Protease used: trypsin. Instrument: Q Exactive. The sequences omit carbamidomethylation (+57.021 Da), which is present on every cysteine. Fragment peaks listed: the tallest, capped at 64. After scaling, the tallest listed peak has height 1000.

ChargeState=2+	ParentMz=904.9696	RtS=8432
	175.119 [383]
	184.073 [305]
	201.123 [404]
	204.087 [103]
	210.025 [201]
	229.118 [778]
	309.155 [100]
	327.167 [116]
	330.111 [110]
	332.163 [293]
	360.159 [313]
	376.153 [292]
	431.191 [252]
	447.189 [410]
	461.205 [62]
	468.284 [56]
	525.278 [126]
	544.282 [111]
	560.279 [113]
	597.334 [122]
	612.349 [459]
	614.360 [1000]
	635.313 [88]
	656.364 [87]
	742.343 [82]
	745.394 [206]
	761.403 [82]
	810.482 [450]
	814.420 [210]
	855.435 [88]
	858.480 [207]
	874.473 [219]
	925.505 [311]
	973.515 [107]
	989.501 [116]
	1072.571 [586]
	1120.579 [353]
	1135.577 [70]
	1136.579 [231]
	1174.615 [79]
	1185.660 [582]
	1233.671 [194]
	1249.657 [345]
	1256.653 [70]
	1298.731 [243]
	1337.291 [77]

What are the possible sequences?
VEM[+15.9949]AILFDLM[+15.9949]PTQIR
Certainty: confident, 99%

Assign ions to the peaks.
175.119 is y1; 201.123 is a2; 229.118 is b2; 309.155 is int(PTQ-H2O); 327.167 is int(PTQ); 332.163 is int(M[+15.9949]AI); 376.153 is b3; 447.189 is b4; 461.205 is int(EM[+15.9949]AI); 560.279 is b5; 597.334 is y5-NH3; 614.360 is y5; 761.403 is y6; 810.482 is y7-CH4SO; 855.435 is y14^2; 874.473 is y7; 925.505 is y8-CH4SO; 989.501 is y8; 1072.571 is y9-CH4SO; 1136.579 is y9; 1185.660 is y10-CH4SO; 1249.657 is y10

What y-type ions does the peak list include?
y1, y5, y6, y7, y8, y9, y10 and y14.

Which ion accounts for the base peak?
The peak at m/z 614.360 is assigned to y5, which represents the last 5 residues (PTQIR), charge 1+.

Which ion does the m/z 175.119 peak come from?
Ion: y1. m/z: 175.119. Corresponds to the last residue (R), charge 1+.